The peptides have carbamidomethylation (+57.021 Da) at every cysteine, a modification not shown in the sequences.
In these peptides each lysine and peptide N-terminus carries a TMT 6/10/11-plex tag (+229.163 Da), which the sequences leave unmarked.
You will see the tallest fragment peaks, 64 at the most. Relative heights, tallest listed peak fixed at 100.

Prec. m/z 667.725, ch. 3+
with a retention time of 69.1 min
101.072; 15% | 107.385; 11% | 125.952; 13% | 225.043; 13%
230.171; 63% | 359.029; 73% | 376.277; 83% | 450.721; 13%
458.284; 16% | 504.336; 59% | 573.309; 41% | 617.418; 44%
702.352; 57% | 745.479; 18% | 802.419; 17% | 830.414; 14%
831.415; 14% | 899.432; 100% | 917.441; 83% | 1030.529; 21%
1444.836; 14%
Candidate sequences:
#1 IDDEQSIIIQLQK	almost certain, 99%
Monoisotopic mass: 2000.1560 Da
Intensity explained: 83%
Bonds covered: 10 of 12
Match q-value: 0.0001
Neutral mass: 2000.153 Da
Residues the ladder does not order: I1-D2
Annotation:
y(1) 376.277
y(2) 504.336
y(3) 617.418
y(4) 745.479
b(2) 458.284
b(3) 573.309
b(4) 702.352
b(5) 830.414
b(6) 917.441
b(7) 1030.529
b(6)-H2O 899.432
a(5) 802.419
imm. Q 101.072
cleaved tag 230.171
b(5) isotope 831.415

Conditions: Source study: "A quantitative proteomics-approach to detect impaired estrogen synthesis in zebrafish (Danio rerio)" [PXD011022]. Organism of origin: Danio rerio. Recorded for this sample: material: liver; time: 21 days exposure. Digestion of the proteins employed trypsin. Data were collected on Q Exactive.